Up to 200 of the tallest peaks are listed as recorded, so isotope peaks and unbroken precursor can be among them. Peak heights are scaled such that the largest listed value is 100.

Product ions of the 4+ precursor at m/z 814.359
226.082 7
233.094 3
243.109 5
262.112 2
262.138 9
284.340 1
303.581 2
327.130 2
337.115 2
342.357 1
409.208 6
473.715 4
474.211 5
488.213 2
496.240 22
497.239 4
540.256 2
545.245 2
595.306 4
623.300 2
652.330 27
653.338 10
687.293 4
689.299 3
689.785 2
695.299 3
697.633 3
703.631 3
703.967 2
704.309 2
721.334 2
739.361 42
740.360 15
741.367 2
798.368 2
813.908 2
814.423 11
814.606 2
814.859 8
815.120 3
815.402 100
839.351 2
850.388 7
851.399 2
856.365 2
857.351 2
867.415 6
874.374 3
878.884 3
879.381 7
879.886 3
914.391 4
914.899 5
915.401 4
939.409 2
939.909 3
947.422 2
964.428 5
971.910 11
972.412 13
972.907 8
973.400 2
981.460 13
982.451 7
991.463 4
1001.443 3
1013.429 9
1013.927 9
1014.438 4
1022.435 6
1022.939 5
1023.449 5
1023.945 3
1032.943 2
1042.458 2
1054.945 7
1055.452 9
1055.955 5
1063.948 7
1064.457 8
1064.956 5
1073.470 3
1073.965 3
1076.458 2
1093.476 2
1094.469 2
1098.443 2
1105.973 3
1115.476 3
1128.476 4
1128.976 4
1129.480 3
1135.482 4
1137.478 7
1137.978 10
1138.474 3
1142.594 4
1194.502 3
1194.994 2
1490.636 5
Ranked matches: {"MTVAHM[Oxidation]WFDNQIHEADTTENQSGVSFDK": 0.98}
Modified residues: oxidation on M6
Chemical formula: C139H204N38O49S2
Theoretical neutral mass: 3253.4081 Da
Intensity explained: 56%
Observed mass: 3253.407 Da
Fragment annotation: 233.094 [b2], 243.109 [NQ internal], 262.138 [y2], 409.208 [y3], 496.240 [y4], 497.239 [y4 M+1], 540.256 [b5], 595.306 [y5], 652.330 [y6], 653.338 [y6 M+1], 687.293 [b6], 739.361 [y7], 740.360 [y7 M+1], 741.367 [y7 M+2], 839.351 [b21^3+], 850.388 [y8-NH3], 851.399 [y8-NH3 M+1], 867.415 [y8], 874.374 [y16-NH3^2+], 878.884 [b14^2+], 914.391 [b15^2+], 914.899 [b15^2+ M+1], 915.401 [b15^2+ M+2], 964.428 [y9-NH3], 971.910 [b16^2+], 972.412 [b16^2+ M+1], 972.907 [b16^2+ M+2], 981.460 [y9], 1013.429 [b17-H2O^2+], 1013.927 [b17-H2O^2+ M+1], 1022.435 [b17^2+], 1022.939 [b17^2+ M+1], 1023.449 [b17^2+ M+2], 1023.945 [b17^2+ M+3], 1063.948 [b18-H2O^2+], 1064.457 [b18-H2O^2+ M+1], 1064.956 [b18-H2O^2+ M+2], 1093.476 [y10-NH3], 1128.476 [b19-H2O^2+], 1128.976 [b19-H2O^2+ M+1], 1129.480 [b19-H2O^2+ M+2], 1137.478 [b19^2+], 1137.978 [b19^2+ M+1], 1138.474 [b19^2+ M+2], 1194.502 [b20^2+], 1194.994 [b20^2+ M+1], 1490.636 [b12]

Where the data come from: Material from Bos taurus was analysed. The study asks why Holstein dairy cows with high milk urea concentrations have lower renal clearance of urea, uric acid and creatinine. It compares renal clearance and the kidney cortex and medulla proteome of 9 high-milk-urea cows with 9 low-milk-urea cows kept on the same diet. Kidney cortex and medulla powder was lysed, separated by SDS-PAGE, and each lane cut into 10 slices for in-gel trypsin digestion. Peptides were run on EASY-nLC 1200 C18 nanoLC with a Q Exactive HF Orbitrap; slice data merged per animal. Sample details: strain: German Holstein; material: kidney cortex and medulla; medium: total mixed ration, 15% crude protein. The proteins underwent trypsin digestion. Measurements were performed with Q Exactive HF as the instrument.